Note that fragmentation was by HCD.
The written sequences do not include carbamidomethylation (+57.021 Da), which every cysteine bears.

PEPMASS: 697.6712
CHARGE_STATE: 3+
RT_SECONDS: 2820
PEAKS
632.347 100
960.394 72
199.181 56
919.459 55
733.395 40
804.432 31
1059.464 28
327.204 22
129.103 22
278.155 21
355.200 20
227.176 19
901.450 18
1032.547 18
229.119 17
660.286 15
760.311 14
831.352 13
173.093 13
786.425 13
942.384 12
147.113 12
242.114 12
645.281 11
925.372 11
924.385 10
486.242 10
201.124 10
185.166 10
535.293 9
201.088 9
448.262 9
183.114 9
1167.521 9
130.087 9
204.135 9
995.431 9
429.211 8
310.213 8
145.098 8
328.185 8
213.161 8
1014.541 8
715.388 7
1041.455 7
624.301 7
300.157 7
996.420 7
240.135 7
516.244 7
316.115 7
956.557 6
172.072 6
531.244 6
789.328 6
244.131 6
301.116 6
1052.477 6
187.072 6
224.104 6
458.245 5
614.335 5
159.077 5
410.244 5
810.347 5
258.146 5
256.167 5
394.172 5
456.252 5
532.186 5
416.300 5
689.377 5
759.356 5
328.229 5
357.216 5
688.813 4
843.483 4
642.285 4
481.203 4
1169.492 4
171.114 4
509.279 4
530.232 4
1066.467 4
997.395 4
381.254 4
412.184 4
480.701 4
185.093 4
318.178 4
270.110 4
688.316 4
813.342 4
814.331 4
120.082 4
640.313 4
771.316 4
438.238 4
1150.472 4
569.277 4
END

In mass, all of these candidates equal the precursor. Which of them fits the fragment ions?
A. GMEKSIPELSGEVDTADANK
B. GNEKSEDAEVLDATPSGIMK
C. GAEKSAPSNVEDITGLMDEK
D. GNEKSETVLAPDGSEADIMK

GNEKSEDAEVLDATPSGIMK, option B. b and y ions with a match: 1 for A, 20 for B, 1 for C and 7 for D.

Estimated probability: 0.99
Identified fragments: 147.113 [y(1)+] | 278.155 [y(2)+] | 448.262 [y(4)+] | 535.293 [y(5)+] | 632.347 [y(6)+] | 733.395 [y(7)+] | 804.432 [y(8)+] | 919.459 [y(9)+] | 1032.547 [y(10)+] | 172.072 [b(2)+] | 301.116 [b(3)+] | 429.211 [b(4)+] | 516.244 [b(5)+] | 645.281 [b(6)+] | 760.311 [b(7)+] | 831.352 [b(8)+] | 960.394 [b(9)+] | 480.701 [b(9)++] | 1059.464 [b(10)+] | 530.232 [b(10)++] | 129.103 [y(1)-H2O+] | 130.087 [y(1)-NH3+] | 614.335 [y(6)-H2O+] | 715.388 [y(7)-H2O+] | 786.425 [y(8)-H2O+] | 901.450 [y(9)-H2O+] | 1014.541 [y(10)-H2O+] | 412.184 [b(4)-NH3+] | 813.342 [b(8)-H2O+] | 814.331 [b(8)-NH3+] | 942.384 [b(9)-H2O+] | 1041.455 [b(10)-H2O+] | 145.098 [AT-CO internal] | 159.077 [DA-CO internal] | 171.114 [GI internal] | 173.093 [AT internal] | 185.093 [PS internal] | 185.166 [VL-CO internal] | 187.072 [DA internal] | 201.088 [AE internal] | 201.124 [EV-CO internal] | 213.161 [VL internal] | 224.104 [PSG-H2O internal] | 229.119 [EV internal] | 240.135 [EK-H2O internal] | 242.114 [PSG internal] | 258.146 [EK internal] | 300.157 [AEV internal] | 316.115 [EDA internal] | 355.200 [PSGI internal] | 486.242 [PSGIM internal] | 481.203 [b(9)++ 13C]